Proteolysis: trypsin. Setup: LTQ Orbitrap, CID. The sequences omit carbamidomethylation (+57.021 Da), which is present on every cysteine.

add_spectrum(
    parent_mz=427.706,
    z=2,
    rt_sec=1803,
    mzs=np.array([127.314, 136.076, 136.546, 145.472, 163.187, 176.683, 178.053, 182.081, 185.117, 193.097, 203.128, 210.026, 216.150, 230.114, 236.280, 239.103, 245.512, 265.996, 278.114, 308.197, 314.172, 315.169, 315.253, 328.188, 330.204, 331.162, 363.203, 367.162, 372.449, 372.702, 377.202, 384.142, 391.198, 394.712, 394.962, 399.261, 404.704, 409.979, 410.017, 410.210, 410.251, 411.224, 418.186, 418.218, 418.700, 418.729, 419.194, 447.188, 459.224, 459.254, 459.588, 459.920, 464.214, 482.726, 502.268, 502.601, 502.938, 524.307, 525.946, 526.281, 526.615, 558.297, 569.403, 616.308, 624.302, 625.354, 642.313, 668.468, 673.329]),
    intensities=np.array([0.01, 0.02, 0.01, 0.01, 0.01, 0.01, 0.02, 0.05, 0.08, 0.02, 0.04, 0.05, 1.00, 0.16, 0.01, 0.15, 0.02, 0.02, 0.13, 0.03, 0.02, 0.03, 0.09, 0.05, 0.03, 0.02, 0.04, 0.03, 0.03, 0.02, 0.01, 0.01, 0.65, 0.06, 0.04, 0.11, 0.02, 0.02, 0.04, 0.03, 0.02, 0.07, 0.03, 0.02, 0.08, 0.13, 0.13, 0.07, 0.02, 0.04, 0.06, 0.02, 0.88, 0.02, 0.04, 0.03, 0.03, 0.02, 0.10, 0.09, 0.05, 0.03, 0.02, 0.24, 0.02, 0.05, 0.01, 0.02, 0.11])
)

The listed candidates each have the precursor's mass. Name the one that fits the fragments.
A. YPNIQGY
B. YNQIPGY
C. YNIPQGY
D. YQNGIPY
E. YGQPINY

The answer is C.

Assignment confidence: high, 95%
Assignments: 182.081 = y1 +Y | 239.103 = y2 +G | 367.162 = y3 +Q | 464.214 = y4 +P | 278.114 = b2 +YN | 391.198 = b3 +I | 616.308 = b5 +PQ | 673.329 = b6 +G | 447.188 = y4-17 | 363.203 = a3 | 418.700 = precursor-18^2 | 419.194 = precursor-17^2 | 136.076 = imm Y